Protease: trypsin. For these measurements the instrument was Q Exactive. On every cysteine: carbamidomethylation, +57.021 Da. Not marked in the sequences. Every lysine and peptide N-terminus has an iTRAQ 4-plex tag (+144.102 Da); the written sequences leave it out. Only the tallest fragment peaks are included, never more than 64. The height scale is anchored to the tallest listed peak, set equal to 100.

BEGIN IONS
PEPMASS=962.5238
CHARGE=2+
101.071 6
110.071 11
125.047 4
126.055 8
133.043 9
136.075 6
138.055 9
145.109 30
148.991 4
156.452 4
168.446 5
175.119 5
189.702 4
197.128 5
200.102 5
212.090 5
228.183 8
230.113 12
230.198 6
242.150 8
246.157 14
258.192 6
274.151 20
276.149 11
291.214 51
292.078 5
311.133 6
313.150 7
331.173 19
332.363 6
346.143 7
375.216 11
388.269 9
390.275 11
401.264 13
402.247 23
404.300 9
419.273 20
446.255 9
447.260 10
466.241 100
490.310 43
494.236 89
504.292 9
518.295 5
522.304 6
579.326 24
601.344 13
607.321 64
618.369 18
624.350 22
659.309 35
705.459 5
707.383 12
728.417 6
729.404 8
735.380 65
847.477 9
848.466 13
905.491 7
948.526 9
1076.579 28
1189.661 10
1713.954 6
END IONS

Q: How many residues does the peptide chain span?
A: 15 residues in total.

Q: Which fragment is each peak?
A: {"291.21": "y1", "419.27": "y2", "490.31": "y3", "618.37": "y4", "847.48": "y6", "948.53": "y7", "1076.58": "y9", "1189.66": "y10", "274.15": "b1", "331.17": "b2", "494.24": "b3", "607.32": "b4", "735.38": "b5", "848.47": "b6", "905.49": "b7", "401.26": "y2-H2O", "402.25": "y2-NH3", "601.34": "y4-NH3", "729.40": "y5-NH3", "246.16": "a1", "466.24": "a3", "579.33": "a4", "707.38": "a5", "200.10": "int. QA", "230.11": "int. TQ", "242.15": "int. LQ", "518.30": "int. YLQI", "101.07": "Q immonium", "136.08": "Y immonium", "145.11": "cleaved tag"}

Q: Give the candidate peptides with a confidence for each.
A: EGYLQIGATTQQAQK (confidence 0.99)

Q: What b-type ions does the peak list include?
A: b1, b2, b3, b4, b5, b6 and b7.